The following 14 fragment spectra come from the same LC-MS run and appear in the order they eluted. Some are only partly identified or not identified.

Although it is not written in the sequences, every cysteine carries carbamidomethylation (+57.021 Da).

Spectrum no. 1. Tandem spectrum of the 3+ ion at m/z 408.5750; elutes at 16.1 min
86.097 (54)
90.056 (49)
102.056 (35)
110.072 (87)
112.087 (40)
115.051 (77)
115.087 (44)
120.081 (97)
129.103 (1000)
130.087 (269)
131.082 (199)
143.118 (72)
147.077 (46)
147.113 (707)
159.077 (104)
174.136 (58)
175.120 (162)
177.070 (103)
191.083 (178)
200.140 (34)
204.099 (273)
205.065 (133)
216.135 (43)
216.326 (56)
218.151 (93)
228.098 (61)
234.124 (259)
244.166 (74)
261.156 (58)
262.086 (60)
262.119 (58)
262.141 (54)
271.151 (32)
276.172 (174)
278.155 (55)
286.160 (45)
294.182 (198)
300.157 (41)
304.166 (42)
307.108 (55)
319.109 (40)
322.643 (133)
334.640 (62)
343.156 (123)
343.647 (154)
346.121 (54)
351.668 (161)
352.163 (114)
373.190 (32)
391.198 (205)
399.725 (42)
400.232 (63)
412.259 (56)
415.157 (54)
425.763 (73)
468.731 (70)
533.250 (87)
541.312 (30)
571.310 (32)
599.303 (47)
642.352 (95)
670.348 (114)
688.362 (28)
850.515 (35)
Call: SASKPAAAKPAPK
Assignment confidence: good, 90%
Modifications: none
Elemental formula: C54H94N16O16
Precursor mass error: -0.2 ppm
Cleavages seen: 5 of 12
Matched peaks: {"129.103": "y1-H2O", "147.113": "y1", "130.087": "y1-NH3", "131.082": "a2", "159.077": "b2", "244.166": "y2", "425.763": "y9^2", "228.098": "b3-H2O", "412.259": "y4", "850.515": "y9"}

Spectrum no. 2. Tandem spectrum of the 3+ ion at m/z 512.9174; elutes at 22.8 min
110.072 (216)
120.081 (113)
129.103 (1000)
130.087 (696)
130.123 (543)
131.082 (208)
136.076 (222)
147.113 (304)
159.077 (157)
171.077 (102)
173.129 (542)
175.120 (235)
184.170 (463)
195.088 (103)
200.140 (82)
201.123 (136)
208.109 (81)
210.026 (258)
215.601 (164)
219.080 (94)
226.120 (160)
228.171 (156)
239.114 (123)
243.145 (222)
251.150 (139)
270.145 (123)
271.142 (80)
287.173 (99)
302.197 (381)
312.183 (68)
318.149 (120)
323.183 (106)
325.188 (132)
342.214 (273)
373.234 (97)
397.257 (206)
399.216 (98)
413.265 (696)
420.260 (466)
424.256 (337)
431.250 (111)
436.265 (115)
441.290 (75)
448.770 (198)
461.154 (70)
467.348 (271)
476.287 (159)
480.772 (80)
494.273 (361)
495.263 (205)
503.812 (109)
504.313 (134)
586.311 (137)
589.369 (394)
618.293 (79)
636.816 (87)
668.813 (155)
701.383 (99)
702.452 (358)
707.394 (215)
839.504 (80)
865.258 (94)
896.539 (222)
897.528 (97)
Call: TVTHEEAM[+15.9949]EFAKK
Assignment confidence: good, 90%
Modifications: oxidation on M8
Elemental formula: C66H105N17O23S
Precursor mass error: +0.9 ppm
Cleavages seen: 3 of 12
Matched peaks: {"129.103": "y1-H2O", "130.087": "y1-NH3", "173.129": "a2", "147.113": "y1", "110.072": "imm. H", "476.287": "y4-NH3", "668.813": "y11^2", "201.123": "b2", "120.081": "imm. F", "636.816": "y11-CH4SO^2", "618.293": "y10^2"}

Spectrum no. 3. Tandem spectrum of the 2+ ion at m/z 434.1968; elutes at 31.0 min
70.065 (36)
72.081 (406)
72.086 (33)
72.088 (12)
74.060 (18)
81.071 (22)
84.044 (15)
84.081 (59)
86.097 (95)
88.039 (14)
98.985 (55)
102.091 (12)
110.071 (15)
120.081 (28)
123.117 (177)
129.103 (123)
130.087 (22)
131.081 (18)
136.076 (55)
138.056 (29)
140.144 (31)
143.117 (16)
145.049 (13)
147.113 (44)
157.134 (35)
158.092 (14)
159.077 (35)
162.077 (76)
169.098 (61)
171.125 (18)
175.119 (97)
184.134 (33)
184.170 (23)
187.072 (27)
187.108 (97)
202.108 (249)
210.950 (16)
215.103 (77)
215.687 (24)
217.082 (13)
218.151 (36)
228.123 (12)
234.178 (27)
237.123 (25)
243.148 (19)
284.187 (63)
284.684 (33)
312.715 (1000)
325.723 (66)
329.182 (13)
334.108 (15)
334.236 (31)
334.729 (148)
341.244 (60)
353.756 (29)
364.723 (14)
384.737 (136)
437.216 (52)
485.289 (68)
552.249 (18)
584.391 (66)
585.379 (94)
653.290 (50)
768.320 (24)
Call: VDTDFDR
Assignment confidence: firm, 99%
Modifications: none
Elemental formula: C36H54N10O15
Precursor mass error: +2.3 ppm
Cleavages seen: 5 of 6
Matched peaks: {"72.081": "imm. V", "175.119": "y1", "187.108": "a2", "215.103": "b2", "437.216": "y3", "653.290": "y5", "120.081": "imm. F", "768.320": "y6", "74.060": "imm. T", "552.249": "y4", "158.092": "y1-NH3", "88.039": "imm. D"}

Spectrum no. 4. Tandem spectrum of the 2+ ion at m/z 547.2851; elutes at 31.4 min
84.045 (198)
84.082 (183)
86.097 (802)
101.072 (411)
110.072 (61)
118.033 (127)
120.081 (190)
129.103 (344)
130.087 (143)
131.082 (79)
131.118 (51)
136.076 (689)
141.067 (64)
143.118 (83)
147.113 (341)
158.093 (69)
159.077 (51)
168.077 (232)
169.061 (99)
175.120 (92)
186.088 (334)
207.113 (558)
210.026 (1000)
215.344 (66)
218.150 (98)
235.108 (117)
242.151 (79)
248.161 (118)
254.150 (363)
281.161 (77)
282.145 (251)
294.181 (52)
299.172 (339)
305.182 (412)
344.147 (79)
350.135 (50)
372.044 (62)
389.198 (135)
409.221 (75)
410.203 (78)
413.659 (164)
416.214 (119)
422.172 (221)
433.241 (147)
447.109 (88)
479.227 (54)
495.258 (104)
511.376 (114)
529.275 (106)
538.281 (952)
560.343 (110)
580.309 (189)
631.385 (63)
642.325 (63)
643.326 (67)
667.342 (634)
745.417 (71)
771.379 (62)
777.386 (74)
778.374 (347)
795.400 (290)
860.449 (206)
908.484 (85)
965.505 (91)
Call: QGIQSFQGTK
Assignment confidence: firm, 99%
Modifications: none
Elemental formula: C47H76N14O16
Precursor mass error: -0.7 ppm
Cleavages seen: 9 of 9
Matched peaks: {"538.281": "prec-H2O^2", "86.097": "imm. L/I", "667.342": "y6", "305.182": "y3", "101.072": "a1", "778.374": "y7-NH3", "129.103": "y1-H2O", "147.113": "y1", "299.172": "b3", "186.088": "b2", "795.400": "y7", "282.145": "b3-NH3", "168.077": "b2-H2O", "84.045": "imm. Q-NH3", "120.081": "imm. F", "580.309": "y5", "84.082": "imm. K-NH3", "433.241": "y4", "130.087": "y1-NH3", "389.198": "y7-H2O^2", "416.214": "y4-NH3", "248.161": "y2", "169.061": "b2-NH3", "965.505": "y9", "908.484": "y8", "242.151": "IQ internal", "131.082": "GT-CO internal", "410.203": "b4-NH3", "281.161": "b3-H2O", "409.221": "b4-H2O", "777.386": "y7-H2O", "158.093": "a2", "643.326": "b6-H2O", "141.067": "GT-H2O internal", "771.379": "b7-H2O", "159.077": "GT internal"}
Likely also present: AYDNATAAVAK, charge 2, m/z 547.78; its peaks: y2 218.150, b2 235.108, b3 350.135, y6 560.343, y8 745.417, y9 860.449

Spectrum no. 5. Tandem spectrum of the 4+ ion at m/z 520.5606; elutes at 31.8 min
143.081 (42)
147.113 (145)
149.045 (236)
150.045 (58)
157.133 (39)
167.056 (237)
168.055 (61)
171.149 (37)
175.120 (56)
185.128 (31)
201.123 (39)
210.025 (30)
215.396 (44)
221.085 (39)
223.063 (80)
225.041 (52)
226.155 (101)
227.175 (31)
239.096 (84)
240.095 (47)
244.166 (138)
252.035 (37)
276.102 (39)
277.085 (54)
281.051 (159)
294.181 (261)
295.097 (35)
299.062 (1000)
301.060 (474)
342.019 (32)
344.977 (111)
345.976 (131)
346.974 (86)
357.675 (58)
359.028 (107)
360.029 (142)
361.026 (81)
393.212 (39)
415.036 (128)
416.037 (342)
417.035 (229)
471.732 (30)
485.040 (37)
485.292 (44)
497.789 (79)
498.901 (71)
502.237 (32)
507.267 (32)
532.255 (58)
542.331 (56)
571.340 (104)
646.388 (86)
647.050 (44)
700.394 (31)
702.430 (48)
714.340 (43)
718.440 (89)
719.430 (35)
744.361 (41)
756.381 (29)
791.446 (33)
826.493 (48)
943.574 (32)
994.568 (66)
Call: AAPKPRPAAPKPAGNIANLPK
Assignment confidence: good, 90%
Modifications: none
Elemental formula: C94H159N29O24
Precursor mass error: +1.0 ppm
Cleavages seen: 7 of 20
Matched peaks: {"147.113": "y1", "244.166": "y2", "571.340": "y17^3", "226.155": "y2-H2O", "718.440": "b7", "646.388": "y19^3", "497.789": "y10^2", "994.568": "y10", "542.331": "y5", "485.292": "y19^4 13C", "143.081": "b2", "485.040": "y19^4"}

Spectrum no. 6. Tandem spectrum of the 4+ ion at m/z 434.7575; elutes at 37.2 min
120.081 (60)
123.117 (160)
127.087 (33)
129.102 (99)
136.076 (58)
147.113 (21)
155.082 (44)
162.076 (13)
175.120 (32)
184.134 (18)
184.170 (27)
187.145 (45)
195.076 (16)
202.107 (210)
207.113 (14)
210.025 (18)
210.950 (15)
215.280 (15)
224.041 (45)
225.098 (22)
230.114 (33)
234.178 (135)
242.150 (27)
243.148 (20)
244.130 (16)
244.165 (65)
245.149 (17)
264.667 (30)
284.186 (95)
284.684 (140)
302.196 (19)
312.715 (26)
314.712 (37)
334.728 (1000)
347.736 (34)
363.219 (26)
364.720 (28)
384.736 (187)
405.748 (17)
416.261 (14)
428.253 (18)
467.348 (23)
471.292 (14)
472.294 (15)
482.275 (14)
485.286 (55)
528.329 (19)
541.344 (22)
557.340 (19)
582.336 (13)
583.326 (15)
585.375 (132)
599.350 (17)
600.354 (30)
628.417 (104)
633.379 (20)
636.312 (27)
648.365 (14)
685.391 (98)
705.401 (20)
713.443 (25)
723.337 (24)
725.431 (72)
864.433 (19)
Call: TQLQLADKLPAGQKPK
Assignment confidence: good, 90%
Modifications: none
Elemental formula: C77H134N22O23
Precursor mass error: +1.0 ppm
Cleavages seen: 6 of 15
Matched peaks: {"129.102": "y1-H2O", "725.431": "y7", "244.165": "y2", "230.114": "b2", "242.150": "y4-NH3^2", "363.219": "y7^2", "147.113": "y1", "633.379": "y12^2", "557.340": "y5"}

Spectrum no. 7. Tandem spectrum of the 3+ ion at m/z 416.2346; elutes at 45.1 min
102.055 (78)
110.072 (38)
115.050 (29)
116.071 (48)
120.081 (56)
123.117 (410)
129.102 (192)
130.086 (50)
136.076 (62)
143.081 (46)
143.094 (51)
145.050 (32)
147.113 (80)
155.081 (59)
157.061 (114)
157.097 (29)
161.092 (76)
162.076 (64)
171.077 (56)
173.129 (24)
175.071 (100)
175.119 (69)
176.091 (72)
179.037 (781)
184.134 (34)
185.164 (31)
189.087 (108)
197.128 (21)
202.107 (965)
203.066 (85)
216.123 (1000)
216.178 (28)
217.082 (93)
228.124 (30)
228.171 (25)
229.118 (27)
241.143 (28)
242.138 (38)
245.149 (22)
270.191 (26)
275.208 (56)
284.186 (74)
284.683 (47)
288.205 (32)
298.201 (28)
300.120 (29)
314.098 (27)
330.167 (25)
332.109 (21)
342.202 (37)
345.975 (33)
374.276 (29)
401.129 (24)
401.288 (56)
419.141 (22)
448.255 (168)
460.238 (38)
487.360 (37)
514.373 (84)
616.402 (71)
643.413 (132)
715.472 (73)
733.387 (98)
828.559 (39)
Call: SDSEIVELVKK
Assignment confidence: good, 85%
Modifications: none
Elemental formula: C54H95N13O20
Precursor mass error: +0.3 ppm
Cleavages seen: 8 of 10
Matched peaks: {"129.102": "y1-H2O", "175.071": "a2", "203.066": "b2", "147.113": "y1", "102.055": "imm. E", "715.472": "y6", "616.402": "y5", "275.208": "y2", "130.086": "y1-NH3", "828.559": "y7", "487.360": "y4", "374.276": "y3", "401.129": "b4-H2O", "419.141": "b4"}

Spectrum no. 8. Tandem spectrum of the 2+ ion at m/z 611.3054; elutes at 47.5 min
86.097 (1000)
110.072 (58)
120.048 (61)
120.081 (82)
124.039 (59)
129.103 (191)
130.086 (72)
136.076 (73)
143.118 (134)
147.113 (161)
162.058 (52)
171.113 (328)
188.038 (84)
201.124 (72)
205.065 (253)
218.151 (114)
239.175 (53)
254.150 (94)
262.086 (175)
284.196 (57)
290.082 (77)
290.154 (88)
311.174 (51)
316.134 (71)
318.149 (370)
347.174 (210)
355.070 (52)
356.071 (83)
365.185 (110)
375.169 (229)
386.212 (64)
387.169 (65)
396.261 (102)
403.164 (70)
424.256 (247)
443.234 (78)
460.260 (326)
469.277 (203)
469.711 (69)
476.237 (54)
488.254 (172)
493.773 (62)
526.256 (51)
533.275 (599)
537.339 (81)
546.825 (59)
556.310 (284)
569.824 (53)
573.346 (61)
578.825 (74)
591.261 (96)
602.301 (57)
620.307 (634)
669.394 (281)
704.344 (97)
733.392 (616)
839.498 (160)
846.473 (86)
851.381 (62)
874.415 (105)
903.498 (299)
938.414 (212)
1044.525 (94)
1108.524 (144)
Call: IGLSM[+15.9949]IDEAEK
Assignment confidence: firm, 98%
Modifications: oxidation on M5
Elemental formula: C51H88N12O20S
Precursor mass error: +0.3 ppm
Cleavages seen: 8 of 10
Matched peaks: {"86.097": "imm. L/I", "171.113": "b2", "938.414": "y8", "129.103": "y1-H2O", "147.113": "y1", "1108.524": "y10", "143.118": "a2", "874.415": "y8-CH4SO", "704.344": "y6", "591.261": "y5", "1044.525": "y10-CH4SO", "130.086": "y1-NH3", "469.711": "y8^2", "851.381": "y7", "602.301": "prec-H2O^2", "284.196": "b3", "476.237": "y4", "526.256": "y9^2"}
Likely also present: LGM[+15.9949]GLLSPAM[+15.9949]AK, charge 2, m/z 610.82; its peaks: y2 218.151, b3 318.149, y3 365.185, b4 375.169, b5 488.254, y5 533.275, y6 620.307, y7 733.392, y8 846.473, y9 903.498

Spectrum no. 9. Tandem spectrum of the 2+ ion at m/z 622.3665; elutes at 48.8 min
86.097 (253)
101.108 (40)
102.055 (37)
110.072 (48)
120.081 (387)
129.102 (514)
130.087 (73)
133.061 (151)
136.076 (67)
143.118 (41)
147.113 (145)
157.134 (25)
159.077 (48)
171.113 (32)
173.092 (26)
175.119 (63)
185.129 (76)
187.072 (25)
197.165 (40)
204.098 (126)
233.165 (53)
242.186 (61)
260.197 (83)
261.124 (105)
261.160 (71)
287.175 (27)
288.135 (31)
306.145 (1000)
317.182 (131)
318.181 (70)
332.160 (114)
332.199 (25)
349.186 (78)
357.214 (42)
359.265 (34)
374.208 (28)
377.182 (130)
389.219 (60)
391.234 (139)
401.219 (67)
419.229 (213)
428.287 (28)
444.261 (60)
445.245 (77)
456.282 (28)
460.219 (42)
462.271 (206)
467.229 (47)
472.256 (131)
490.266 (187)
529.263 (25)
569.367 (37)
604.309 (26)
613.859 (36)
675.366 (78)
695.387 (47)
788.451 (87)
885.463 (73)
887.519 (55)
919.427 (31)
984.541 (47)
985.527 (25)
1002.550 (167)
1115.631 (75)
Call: KLDVISNDVLK
Assignment confidence: firm, 99%
Modifications: none
Elemental formula: C55H98N14O18
Precursor mass error: +0.1 ppm
Cleavages seen: 8 of 10
Matched peaks: {"129.102": "y1-H2O", "86.097": "imm. L/I", "1002.550": "y9", "147.113": "y1", "788.451": "y7", "260.197": "y2", "675.366": "y6", "1115.631": "y10", "885.463": "b8", "130.087": "y1-NH3", "242.186": "b2", "444.261": "y8^2", "887.519": "y8", "984.541": "b9", "357.214": "b3", "101.108": "a1", "569.367": "b5", "613.859": "prec-NH3^2", "359.265": "y3", "456.282": "b4", "428.287": "a4", "985.527": "y9-NH3"}

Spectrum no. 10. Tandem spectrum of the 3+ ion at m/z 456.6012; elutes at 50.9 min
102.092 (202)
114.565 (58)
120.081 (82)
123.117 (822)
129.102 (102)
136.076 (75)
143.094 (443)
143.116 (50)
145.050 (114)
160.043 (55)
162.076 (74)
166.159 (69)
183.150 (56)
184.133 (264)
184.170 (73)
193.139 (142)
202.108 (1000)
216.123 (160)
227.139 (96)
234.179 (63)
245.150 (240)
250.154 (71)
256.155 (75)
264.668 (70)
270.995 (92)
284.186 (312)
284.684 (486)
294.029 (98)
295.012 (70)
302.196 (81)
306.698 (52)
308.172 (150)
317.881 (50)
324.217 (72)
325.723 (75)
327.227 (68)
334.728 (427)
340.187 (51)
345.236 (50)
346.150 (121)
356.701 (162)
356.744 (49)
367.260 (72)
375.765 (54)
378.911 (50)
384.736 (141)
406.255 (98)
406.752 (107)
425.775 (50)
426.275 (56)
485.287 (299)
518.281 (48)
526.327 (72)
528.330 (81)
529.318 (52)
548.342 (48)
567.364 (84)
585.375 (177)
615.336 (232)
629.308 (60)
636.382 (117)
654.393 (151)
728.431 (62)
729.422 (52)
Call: LRLPSSVPLEEK
Assignment confidence: good, 90%
Modifications: none
Elemental formula: C61H106N16O19
Precursor mass error: -0.2 ppm
Cleavages seen: 4 of 11
Matched peaks: {"284.186": "b5^2", "615.336": "y5", "654.393": "b6", "308.172": "y5^2", "636.382": "b6-H2O", "129.102": "y1-H2O", "567.364": "b5", "518.281": "y4"}

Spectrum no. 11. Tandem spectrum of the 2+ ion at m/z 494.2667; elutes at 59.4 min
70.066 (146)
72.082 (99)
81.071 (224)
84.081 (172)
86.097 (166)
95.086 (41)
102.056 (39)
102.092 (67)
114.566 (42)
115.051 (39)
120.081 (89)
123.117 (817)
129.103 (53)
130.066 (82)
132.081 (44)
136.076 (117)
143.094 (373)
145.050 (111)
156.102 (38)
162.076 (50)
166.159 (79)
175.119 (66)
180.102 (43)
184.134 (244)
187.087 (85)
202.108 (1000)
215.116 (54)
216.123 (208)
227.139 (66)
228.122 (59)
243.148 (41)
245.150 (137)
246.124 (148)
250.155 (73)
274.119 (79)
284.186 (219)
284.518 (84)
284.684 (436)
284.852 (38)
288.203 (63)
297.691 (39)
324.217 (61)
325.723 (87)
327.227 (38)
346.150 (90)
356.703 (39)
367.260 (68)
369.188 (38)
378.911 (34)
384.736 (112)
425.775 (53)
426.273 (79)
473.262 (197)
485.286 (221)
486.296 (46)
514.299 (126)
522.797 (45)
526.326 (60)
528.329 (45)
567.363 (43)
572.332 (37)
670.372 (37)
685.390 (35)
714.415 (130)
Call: SWTVPELR
Assignment confidence: good, 90%
Modifications: none
Elemental formula: C45H70N12O13
Precursor mass error: +0.3 ppm
Cleavages seen: 4 of 7
Matched peaks: {"86.097": "imm. L/I", "246.124": "a2", "70.066": "imm. P", "714.415": "y6", "514.299": "y4", "72.082": "imm. V", "274.119": "b2", "175.119": "y1", "288.203": "y2", "102.056": "imm. E"}

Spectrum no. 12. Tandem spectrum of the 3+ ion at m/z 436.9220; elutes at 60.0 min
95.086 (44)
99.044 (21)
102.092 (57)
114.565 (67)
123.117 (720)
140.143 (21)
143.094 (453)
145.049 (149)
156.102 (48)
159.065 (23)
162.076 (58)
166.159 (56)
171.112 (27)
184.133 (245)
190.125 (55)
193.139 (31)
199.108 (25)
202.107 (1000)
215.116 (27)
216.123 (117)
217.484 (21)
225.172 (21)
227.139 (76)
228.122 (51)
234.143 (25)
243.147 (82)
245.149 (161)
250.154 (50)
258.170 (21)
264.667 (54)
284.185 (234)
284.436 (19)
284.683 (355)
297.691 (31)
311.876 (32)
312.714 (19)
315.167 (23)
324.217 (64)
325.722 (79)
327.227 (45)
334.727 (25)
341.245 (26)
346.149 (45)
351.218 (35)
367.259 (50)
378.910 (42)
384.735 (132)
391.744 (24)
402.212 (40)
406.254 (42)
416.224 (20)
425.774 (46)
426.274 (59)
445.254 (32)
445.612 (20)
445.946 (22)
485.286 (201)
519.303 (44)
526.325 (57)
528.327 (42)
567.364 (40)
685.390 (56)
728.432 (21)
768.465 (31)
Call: ASIPTIEHLLSK
Assignment confidence: tentative, 60%
Matched peaks: {"519.303": "y9^2", "234.143": "y2", "416.224": "b8-H2O^2"}

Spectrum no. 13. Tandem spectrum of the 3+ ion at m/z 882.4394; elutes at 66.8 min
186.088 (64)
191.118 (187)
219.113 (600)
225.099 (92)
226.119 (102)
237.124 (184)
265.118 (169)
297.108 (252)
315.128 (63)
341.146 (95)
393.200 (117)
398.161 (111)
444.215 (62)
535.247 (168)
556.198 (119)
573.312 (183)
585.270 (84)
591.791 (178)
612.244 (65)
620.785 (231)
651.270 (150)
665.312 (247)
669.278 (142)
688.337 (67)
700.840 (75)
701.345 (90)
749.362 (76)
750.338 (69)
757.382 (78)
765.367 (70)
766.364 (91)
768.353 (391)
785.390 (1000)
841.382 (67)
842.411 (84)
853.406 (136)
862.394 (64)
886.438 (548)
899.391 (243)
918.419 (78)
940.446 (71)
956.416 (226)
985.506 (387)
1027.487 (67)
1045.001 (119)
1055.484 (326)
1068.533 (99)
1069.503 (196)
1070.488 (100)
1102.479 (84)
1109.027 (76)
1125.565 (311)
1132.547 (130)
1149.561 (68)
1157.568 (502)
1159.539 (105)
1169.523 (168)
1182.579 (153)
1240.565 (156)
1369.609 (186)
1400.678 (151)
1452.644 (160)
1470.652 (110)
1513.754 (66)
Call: FALPQGATRDDVELM[+15.9949]VTPDNNGLR
Assignment confidence: good, 90%
Modifications: oxidation on M15
Elemental formula: C112H181N33O39S
Precursor mass error: +1.8 ppm
Cleavages seen: 11 of 23
Matched peaks: {"785.390": "y7", "219.113": "b2", "886.438": "y8", "1157.568": "y21^2", "768.353": "y7-NH3", "985.506": "y9", "1125.565": "y21-CH4SO^2", "191.118": "a2", "573.312": "y5", "1400.678": "b13", "1132.547": "y10", "1045.001": "y19^2", "393.200": "y7^2", "226.119": "PQ internal", "701.345": "b13^2 13C", "757.382": "b14^2", "1109.027": "y20^2", "700.840": "b13^2", "688.337": "y6", "1513.754": "b14", "186.088": "QG internal"}

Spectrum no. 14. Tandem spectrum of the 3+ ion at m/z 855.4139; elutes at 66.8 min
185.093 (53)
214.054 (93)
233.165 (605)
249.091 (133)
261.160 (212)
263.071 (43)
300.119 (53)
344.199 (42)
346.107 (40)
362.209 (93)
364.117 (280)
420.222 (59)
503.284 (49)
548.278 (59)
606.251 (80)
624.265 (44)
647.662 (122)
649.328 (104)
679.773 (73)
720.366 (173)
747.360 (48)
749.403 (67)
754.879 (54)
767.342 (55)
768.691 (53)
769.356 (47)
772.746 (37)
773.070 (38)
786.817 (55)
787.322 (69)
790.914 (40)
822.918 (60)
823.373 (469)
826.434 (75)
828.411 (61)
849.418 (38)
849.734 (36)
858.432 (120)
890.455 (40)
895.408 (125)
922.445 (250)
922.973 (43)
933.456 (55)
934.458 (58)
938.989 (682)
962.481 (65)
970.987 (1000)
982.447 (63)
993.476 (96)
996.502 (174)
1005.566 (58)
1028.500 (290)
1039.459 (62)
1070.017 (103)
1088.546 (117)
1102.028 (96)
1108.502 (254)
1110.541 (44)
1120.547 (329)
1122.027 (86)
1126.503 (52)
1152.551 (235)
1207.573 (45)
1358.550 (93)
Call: FITM[+15.9949]DPQAM[+15.9949]YTIDRINNGLYR
Assignment confidence: good, 90%
Modifications: oxidation on M4 and oxidation on M9
Elemental formula: C112H174N30O35S2
Precursor mass error: -0.0 ppm
Cleavages seen: 9 of 20
Matched peaks: {"970.987": "y16^2", "938.989": "y16-CH4SO^2", "233.165": "a2", "1120.547": "y19-CH4SO^2", "1028.500": "y17^2", "364.117": "TM[+15.9949]D internal", "922.445": "y15^2", "1152.551": "y19^2", "261.160": "b2", "996.502": "y17-CH4SO^2", "249.091": "TM[+15.9949] internal", "858.432": "y14^2", "1070.017": "y18-CH4SO^2", "1102.028": "y18^2", "362.209": "b3", "606.251": "b5-H2O", "826.434": "y14-CH4SO^2", "749.403": "y12^2", "962.481": "y16-NH3^2", "822.918": "y13^2", "1005.566": "y8", "503.284": "y8^2", "624.265": "b5", "263.071": "M[+15.9949]D internal", "344.199": "b3-H2O", "790.914": "y13-CH4SO^2", "346.107": "TM[+15.9949]D-H2O internal", "849.418": "prec-H2O^3", "849.734": "prec-NH3^3"}

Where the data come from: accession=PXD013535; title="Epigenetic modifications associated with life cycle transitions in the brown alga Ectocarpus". Sample origin: Ectocarpus siliculosus. Sample conditions: strain: Ec32; material: histones from isolated nuclei; extract: acid-extracted histones, SDS-PAGE gel band, protease digest. The proteins were cleaved with trypsin. MS2 spectra: HCD, acquired on Q Exactive HF-X.